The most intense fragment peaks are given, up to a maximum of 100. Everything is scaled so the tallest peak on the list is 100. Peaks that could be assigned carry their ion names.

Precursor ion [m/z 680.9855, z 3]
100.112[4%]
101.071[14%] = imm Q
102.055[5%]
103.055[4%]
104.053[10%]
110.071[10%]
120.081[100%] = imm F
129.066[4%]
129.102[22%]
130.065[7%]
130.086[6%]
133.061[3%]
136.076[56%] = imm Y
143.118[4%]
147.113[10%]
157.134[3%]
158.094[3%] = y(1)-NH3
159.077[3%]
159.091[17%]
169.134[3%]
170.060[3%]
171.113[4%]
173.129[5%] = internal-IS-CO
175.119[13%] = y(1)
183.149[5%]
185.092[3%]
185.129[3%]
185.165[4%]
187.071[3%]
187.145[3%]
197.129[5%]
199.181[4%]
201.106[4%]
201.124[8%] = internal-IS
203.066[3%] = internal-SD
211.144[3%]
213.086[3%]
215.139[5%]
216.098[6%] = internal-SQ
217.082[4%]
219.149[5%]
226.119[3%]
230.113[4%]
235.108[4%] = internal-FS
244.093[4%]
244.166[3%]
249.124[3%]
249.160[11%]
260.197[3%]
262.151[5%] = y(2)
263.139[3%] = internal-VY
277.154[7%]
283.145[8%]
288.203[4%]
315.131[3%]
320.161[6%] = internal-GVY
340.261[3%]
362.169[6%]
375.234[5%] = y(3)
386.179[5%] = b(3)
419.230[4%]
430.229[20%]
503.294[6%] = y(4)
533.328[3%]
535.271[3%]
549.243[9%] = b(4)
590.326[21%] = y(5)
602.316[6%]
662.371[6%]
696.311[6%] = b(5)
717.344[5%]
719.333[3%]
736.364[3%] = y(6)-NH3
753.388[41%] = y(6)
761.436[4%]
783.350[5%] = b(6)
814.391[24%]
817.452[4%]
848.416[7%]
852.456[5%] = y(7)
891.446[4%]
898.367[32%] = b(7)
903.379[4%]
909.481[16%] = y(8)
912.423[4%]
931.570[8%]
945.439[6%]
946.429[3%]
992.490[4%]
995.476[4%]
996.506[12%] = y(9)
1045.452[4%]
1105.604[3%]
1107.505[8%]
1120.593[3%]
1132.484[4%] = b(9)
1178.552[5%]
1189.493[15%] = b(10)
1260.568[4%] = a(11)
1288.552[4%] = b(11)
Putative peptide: RNDYFSDFSGVYSQISR - 99%
Molecular formula: C90H129N25O30 | Mass error: +0.5 ppm | Bonds covered: 14 of 16 | Observed mass: 2039.935 Da | Termini: one end was not made by the enzyme | Stretches of unproven order: R1-D3

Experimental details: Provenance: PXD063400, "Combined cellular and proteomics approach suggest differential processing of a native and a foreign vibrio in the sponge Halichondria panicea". Experimental condition: organism: Halichondria panicea; material: dissociated sponge cells. Proteolysis: trypsin. Fragmentation was carried out by HCD, with Q Exactive Plus as the instrument.